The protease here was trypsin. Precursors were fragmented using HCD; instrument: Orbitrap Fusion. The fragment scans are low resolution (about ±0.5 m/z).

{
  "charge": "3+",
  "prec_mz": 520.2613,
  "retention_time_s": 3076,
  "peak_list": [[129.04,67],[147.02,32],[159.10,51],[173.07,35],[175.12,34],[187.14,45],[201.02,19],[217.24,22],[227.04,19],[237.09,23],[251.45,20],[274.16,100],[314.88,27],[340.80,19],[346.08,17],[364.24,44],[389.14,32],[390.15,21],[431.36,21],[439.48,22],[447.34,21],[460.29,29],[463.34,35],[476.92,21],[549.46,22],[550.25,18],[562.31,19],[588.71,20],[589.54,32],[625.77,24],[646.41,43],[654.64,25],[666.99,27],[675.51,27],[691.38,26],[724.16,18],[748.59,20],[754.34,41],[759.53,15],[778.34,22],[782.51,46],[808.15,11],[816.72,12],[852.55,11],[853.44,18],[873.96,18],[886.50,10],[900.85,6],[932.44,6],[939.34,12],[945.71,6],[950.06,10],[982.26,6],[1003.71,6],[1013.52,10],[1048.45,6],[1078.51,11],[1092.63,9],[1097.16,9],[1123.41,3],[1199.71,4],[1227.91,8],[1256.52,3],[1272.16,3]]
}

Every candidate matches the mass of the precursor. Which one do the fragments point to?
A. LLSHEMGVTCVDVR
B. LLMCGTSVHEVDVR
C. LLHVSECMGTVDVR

LLHVSECMGTVDVR, option C.

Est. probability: 99%
Peak annotations: 274.16 is y2, 782.51 is b7, 364.24 is b3, 646.41 is y6, 463.34 is b4, 175.12 is y1, 589.54 is y5 or y11-H2O²⁺, 389.14 is y3 or y7²⁺, 666.99 is y12²⁺, 476.92 is b9-H2O²⁺ or y13-H2O³⁺, 1078.51 is y10-H2O